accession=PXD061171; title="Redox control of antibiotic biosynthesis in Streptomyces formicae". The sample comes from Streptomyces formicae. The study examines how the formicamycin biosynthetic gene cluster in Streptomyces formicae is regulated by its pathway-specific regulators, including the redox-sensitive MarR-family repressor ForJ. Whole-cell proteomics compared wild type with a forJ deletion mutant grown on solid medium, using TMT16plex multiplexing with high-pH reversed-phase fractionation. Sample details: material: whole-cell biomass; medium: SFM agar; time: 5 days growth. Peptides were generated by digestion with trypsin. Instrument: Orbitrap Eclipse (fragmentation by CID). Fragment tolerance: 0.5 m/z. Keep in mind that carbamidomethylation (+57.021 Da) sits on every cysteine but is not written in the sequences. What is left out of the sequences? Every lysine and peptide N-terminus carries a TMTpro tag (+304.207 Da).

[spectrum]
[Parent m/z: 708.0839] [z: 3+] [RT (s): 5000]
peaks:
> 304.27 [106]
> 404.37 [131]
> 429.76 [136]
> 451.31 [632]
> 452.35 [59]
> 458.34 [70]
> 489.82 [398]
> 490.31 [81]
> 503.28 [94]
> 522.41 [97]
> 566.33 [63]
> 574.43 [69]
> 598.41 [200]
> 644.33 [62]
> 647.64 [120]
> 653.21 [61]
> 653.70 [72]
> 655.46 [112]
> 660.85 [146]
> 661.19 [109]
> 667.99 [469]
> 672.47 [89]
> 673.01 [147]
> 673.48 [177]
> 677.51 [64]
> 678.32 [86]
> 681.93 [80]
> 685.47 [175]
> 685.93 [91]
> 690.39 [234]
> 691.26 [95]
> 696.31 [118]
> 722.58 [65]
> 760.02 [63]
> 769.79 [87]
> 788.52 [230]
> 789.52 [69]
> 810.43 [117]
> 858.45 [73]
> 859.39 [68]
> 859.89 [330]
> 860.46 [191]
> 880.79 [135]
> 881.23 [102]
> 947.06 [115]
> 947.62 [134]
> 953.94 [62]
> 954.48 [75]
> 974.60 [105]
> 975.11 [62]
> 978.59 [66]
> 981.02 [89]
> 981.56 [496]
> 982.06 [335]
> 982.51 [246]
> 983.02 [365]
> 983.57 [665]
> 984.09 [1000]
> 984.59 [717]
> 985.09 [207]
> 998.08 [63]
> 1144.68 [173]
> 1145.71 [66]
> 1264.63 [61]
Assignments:
ion	m/z
y(2)++	304.27
b(1)	404.37
y(5)++	489.82
b(2)	503.28
b(3)	574.43
b(4)-H2O	655.46
y(9)++	667.99
b(4)	673.48
b(5)	788.52
b(5) 13C	789.52
y(12)++	810.43
y(13)++	859.89
b(13)++	974.60
y(5)	978.59
b(9)	1144.68
b(9) 13C	1145.71
Best candidate: VVAVDAVADELEKR (near certain, 99%)
Modified residues: only the fixed ones; Calculated monoisotopic mass: 2121.2291 Da; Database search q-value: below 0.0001; Source protein: Aldehyde dehydrogenase (KY5_0939c, A0A291Q385); Location: 292-305; Precursor neutral mass: 2121.230 Da; Stretches of unproven order: A6-D9, E10-E12